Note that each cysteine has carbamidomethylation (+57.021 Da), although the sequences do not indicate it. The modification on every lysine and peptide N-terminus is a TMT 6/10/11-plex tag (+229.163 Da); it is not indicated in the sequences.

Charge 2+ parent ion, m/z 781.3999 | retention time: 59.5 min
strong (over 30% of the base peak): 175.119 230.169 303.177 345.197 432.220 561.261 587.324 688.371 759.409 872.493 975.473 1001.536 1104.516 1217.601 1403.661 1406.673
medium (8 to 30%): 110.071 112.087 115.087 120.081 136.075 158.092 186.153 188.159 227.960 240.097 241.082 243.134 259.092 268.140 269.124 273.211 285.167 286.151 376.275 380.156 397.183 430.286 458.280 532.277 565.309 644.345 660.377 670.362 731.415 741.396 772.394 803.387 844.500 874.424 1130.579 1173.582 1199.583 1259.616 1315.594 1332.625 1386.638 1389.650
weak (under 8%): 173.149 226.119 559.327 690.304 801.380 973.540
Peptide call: DIQ[Deamidated]TALEEEQR - 99%
PTMs: deamidation on Q3; Precursor mass error: +1.2 ppm; Intensity explained: 73%; Neutral mass: 1560.785 Da
Interpreted peaks: 112.087 [immonium R-NH3], 158.092 [y1-NH3], 175.119 [y1], 230.169 [tag ion], 241.082 [int(EE-H2O)], 243.134 [int(IQ[Deamidated])], 259.092 [int(EE)], 285.167 [y2-H2O], 286.151 [y2-NH3], 303.177 [y2], 345.197 [b1], 430.286 [a2], 432.220 [y3], 458.280 [b2], 559.327 [a3], 561.261 [y4], 587.324 [b3], 660.377 [a4], 670.362 [b4-H2O], 688.371 [b4], 690.304 [y5], 731.415 [a5], 741.396 [b5-H2O], 759.409 [b5], 772.394 [p-H2O^2+], 803.387 [y6], 844.500 [a6], 872.493 [b6], 874.424 [y7], 973.540 [a7], 975.473 [y8], 1001.536 [b7], 1104.516 [y9], 1130.579 [b8], 1199.583 [y10-H2O], 1217.601 [y10], 1259.616 [b9]

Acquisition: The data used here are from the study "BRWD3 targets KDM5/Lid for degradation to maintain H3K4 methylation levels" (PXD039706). The analysed material came from Drosophila melanogaster. The sample: material: embryos; time: 18-24 h after egg laying; extract: anti-HA immunoprecipitation; mixed conditions: BRWD3-HA IP and Oregon-R control IP, 3 replicates each. Digestion was done with trypsin. Precursors were fragmented using HCD; instrument: Orbitrap Fusion.